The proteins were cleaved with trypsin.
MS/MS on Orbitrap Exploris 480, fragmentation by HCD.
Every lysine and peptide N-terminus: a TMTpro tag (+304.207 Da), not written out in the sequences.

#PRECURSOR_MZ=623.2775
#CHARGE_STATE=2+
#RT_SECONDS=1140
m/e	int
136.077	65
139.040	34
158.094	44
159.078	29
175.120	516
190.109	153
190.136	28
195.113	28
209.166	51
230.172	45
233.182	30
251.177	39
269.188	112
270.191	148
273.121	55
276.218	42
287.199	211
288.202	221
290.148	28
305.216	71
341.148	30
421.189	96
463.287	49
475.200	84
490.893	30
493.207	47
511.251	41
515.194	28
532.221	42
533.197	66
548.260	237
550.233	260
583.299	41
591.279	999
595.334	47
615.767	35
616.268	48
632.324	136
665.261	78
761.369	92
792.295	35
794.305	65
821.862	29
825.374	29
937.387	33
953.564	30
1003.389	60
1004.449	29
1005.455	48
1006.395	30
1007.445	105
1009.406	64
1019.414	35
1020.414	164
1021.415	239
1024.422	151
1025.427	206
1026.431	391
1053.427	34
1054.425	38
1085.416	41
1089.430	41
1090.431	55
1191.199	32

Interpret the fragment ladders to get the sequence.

Since the precursor at m/z 623.2775 has charge 2+, its neutral mass is 1244.540 Da.

y ladder, read from the C-terminal end, beginning with water plus a proton (19.018):
y1 175.120: +156.102 = R
y2 290.148: +115.028 = D
y3 421.189: +131.041 = M
y4 550.233: +129.044 = E
y5 665.261: +115.028 = D
y6 794.305: +129.044 = E
Last y ion to whole peptide (MH+): 451.24 = M(+15.99) with the terminal +304.21

Calculated mass 1244.534 Da; matched peptide M(+15.99)EDEMDR.

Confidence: high, 99%
Peaks accounted for: {"y1-NH3": 158.094, "y1": 175.120, "y2-NH3": 273.121, "y2": 290.148, "whole tag": 305.216, "y3": 421.189, "y4-H2O": 532.221, "y4": 550.233, "prec-CH4SO 2+": 591.279, "b3-CH4SO": 632.324, "y5": 665.261, "b4-CH4SO": 761.369, "y6": 794.305, "b4": 825.374, "b6-CH4SO": 1007.445, "b6-H2O": 1053.427, "b6-H2O M+1": 1054.425}